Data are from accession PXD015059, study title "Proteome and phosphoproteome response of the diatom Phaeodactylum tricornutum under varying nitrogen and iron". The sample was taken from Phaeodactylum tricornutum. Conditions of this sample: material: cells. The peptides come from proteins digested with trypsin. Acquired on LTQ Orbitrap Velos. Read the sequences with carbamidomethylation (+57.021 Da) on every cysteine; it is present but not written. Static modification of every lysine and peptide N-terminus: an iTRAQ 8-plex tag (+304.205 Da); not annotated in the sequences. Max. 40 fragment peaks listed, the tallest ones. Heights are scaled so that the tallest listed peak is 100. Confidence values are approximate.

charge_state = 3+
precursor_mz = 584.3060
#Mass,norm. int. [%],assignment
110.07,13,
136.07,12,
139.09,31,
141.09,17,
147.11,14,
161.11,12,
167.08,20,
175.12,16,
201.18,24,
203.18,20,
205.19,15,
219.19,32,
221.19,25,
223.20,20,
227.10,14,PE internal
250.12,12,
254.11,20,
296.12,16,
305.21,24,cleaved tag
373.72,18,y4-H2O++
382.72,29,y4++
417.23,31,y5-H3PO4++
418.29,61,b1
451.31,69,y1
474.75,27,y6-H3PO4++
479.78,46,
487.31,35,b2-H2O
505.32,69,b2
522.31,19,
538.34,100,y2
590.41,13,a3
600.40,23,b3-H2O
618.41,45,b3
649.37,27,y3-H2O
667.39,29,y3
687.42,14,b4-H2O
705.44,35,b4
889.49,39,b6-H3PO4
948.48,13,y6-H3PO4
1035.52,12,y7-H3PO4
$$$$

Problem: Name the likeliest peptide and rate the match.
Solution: LSISDS(ph)PESK 99%

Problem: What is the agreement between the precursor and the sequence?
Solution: Calculated m/z 584.3076 implies an error of -2.8 ppm.

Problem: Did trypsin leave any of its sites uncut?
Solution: Count: 0.

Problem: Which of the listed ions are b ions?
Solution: b1, b2, b3 and b4.

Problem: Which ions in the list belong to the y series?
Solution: y1, y2, y3 and y4.